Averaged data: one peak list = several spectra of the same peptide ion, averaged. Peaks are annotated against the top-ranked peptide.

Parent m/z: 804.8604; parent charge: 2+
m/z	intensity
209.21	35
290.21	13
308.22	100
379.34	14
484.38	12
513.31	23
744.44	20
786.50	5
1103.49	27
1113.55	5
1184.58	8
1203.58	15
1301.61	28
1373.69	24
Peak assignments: 513.31: y4, 744.44: y7, 1103.49: y10, 1301.61: y12, 308.22: b3, 1184.58: y11-H2O, 290.21: b3-H2O, 209.21: a2, 379.34: a4
Possible identities: {"VHAVVDEDGSSHDEL": "90%"}
Chemical formula: C66H101N19O28; Monoisotopic mass: 1607.7063 Da; Share of listed intensity explained: 81%; Bonds covered: 4 of 14; Order not fixed by the main ion series: V1-A3, D6-D8, G9-S11, H12-L15

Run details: Sample species: Zea mays. Fragmentation mode: HCD. Fragment tolerance: 0.5 m/z.